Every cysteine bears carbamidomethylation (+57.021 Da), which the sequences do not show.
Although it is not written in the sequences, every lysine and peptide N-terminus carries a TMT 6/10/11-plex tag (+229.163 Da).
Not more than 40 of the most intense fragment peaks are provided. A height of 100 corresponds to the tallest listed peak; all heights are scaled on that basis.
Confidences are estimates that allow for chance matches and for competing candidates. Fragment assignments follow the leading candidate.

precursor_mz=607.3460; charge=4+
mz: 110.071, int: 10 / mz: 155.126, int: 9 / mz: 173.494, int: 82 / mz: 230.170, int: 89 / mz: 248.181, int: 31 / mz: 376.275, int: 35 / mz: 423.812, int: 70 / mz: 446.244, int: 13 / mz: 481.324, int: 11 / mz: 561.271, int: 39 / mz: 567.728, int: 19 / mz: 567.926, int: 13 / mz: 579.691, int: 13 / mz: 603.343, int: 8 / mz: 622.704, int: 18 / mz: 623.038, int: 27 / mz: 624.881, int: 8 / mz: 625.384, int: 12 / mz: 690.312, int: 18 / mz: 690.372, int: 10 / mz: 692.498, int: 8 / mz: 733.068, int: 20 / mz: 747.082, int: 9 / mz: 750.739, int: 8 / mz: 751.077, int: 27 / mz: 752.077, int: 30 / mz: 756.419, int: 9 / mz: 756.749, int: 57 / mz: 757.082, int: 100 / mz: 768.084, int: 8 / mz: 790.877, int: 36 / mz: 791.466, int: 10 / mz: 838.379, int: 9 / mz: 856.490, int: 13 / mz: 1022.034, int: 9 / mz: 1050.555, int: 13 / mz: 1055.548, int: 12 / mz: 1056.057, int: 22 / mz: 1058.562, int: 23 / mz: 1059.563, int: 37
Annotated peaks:
230.170 tag ion
423.812 y3++
561.271 b3
790.877 b10++
376.275 y1
623.038 y10+++ M+1
690.312 b4
622.704 y10+++
446.244 b2
579.691 y9+++
625.384 y7++ M+1
481.324 y4++
624.881 y7++
Peptide matches: {"SEDEMKASEDLKK": "99%"}
Chemical formula: C93[13C]16H184N20[15N]4O34S | Intensity explained: 39% | Cleavages seen: 7 of 12 | Measured neutral mass: 2425.355 Da

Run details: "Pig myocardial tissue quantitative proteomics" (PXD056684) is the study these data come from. The sample analysed here came from Sus scrofa domesticus. Experimental condition: strain: Large White; material: myocardial tissue. Protease used: trypsin. MS instrument: Orbitrap Fusion | fragmentation: HCD.